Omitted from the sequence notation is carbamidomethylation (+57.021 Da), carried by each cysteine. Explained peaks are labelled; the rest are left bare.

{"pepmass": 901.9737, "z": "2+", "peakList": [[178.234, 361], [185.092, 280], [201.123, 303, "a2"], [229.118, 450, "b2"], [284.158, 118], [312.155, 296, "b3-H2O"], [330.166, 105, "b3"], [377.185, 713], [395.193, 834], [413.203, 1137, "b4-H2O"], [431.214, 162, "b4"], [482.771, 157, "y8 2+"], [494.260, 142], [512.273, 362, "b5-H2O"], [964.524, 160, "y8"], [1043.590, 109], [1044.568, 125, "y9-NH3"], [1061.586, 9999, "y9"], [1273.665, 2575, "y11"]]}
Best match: EVTTVPDPPQSLNLHR (0.90)
Modifications: none; Theoretical neutral mass: 1801.9323 Da; Backbone bonds with an ion: 6 of 15; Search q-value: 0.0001; Protein match: Protein LSM12 homolog A-like (LOC113491639, A0A7E5V8A1); Residues: 71-86; Species: Trichoplusia ni; Residues the ladder does not order: E1-V2, P6-D7, P9-R16

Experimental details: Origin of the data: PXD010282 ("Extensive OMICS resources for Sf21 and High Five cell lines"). The study covers Spodoptera frugiperda and Trichoplusia ni. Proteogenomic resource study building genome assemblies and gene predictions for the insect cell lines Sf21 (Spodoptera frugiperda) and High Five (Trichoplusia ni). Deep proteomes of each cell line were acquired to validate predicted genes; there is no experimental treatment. Sample conditions: strain: High Five; material: cells; extract: tryptic peptides, high pH reversed-phase prefractionated; method: MaxQuant Andromeda peak list, HCD FTMS. Proteolysis: trypsin. Fragment peaks have been charge-reduced to 1+ wherever their charge could be determined.